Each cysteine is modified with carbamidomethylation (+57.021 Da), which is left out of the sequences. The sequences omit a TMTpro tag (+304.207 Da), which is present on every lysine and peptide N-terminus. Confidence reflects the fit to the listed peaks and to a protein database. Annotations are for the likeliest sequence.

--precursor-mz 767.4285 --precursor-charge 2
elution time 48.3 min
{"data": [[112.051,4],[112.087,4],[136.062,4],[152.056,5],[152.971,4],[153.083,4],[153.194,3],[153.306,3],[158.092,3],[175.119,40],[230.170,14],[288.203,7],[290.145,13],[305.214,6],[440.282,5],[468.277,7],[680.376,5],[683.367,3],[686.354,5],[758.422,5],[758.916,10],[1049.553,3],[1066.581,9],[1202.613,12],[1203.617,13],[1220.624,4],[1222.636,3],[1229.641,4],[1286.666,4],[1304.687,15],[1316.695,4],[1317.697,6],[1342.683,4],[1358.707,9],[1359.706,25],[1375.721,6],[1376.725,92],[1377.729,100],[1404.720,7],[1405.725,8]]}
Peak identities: y(1) +R = 175.119, y(2) +D = 290.145, y(6) = 1066.581, b(1) +Y = 468.277, b(3) +SQ = 683.367, b(6)^2 +KED = 680.376, y(1)-NH3 = 158.092, y(6)-NH3 = 1049.553, a(1) = 440.282, p-H2O^2 = 758.422, p-NH3^2 = 758.916, imm. R-NH3 = 112.087, cleaved tag = 305.214
Sequence: YSQKEDR (near certain)
Mods: only the fixed ones
Monoisotopic mass: 1532.8444 Da
Precursor error: -1.3 ppm
Explained intensity: 24%
Bonds covered: 4 of 6
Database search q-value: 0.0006
Species: Homo sapiens
Observed mass: 1532.842 Da

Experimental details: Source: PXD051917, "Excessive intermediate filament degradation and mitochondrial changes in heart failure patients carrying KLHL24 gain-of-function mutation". The sample under study is from Homo sapiens. Digestion enzyme: trypsin. Spectra were acquired by HCD fragmentation; the instrument was Orbitrap Exploris 480.